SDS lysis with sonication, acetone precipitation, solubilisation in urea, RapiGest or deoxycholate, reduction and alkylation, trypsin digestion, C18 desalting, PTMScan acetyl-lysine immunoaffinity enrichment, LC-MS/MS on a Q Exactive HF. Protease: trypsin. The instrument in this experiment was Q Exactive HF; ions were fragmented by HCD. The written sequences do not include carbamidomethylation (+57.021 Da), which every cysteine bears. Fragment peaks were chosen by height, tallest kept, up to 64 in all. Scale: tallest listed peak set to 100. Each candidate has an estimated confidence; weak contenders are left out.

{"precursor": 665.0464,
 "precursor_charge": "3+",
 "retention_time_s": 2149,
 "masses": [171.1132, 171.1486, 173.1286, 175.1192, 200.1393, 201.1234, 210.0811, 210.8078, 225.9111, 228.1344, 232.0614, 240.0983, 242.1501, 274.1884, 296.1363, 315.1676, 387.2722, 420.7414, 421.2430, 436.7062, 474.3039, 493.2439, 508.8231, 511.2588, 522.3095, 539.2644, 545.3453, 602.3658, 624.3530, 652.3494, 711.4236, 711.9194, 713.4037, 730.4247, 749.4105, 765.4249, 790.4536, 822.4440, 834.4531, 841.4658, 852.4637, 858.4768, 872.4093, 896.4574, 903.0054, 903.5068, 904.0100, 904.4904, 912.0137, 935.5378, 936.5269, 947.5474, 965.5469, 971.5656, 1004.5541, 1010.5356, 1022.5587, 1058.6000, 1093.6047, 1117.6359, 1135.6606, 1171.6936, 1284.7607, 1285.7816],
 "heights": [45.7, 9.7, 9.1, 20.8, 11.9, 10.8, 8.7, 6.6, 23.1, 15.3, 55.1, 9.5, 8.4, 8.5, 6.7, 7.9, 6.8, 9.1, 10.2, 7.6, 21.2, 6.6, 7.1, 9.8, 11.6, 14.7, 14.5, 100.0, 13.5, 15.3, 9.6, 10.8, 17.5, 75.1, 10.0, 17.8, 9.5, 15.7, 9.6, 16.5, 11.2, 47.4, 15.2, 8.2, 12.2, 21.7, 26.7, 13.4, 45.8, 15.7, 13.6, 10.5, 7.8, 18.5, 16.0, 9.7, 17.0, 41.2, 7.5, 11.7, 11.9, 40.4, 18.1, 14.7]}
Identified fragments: b2 (171.1132), int VT-CO (173.1286), y1 (175.1192), a3 (200.1393), int VT (201.1234), b3 (228.1344), int IQ (242.1501), y2 (274.1884), int TGH (296.1363), b4 (315.1676), y3 (387.2722), y8-H2O++ (420.7414), y4 (474.3039), y5 (545.3453), y6 (602.3658), y13++ (711.4236), y13++ isotope (711.9194), y7-NH3 (713.4037), y7 (730.4247), y15++ (790.4536), b9 (822.4440), y8-NH3 (841.4658), y8 (858.4768), y18-H2O++ (903.0054), y18-NH3++ (903.5068), y18-NH3++ isotope (904.0100), y18++ (912.0137), b10 (935.5378), y9 (971.5656), b11-H2O (1004.5541), b11 (1022.5587), y10 (1058.6000), b12-H2O (1117.6359), b12 (1135.6606), y11 (1171.6936), y12 (1284.7607)
Ranking: {"AVGSVTGHLLSIQQGASIVR": 0.99}
Calculated monoisotopic mass: 1992.1116 Da | Mass error: +2.9 ppm | Order taken from the database: A1-V2, T6-G7